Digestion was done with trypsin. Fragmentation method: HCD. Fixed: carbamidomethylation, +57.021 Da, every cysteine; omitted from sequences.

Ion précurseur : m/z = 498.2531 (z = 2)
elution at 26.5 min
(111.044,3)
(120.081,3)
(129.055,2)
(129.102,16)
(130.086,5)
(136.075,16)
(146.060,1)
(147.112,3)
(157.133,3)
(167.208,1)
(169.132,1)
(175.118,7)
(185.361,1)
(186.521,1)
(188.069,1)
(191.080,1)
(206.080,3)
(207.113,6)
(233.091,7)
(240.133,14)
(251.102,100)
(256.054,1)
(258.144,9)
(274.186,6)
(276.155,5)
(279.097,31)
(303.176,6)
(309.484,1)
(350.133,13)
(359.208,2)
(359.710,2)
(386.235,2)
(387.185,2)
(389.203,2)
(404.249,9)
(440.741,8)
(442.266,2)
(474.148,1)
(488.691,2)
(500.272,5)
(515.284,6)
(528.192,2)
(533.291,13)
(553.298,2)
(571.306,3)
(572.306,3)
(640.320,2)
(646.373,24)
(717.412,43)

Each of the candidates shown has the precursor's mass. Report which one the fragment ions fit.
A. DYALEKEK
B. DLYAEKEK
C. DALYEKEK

Candidate A: DYALEKEK.

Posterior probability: 0.99
Fragment annotation: y1 (147.112), y2 (276.155), y3 (404.249), y4 (533.291), y5 (646.373), y6 (717.412), y6++ (359.208), y7++ (440.741), b2 (279.097), b3 (350.133), y1-H2O (129.102), y1-NH3 (130.086), y2-H2O (258.144), y3-H2O (386.235), y4-H2O (515.284), a2 (251.102), internal-EKE (387.185), internal-ALEK (442.266), internal-LEKE (500.272), immonium Y (136.075)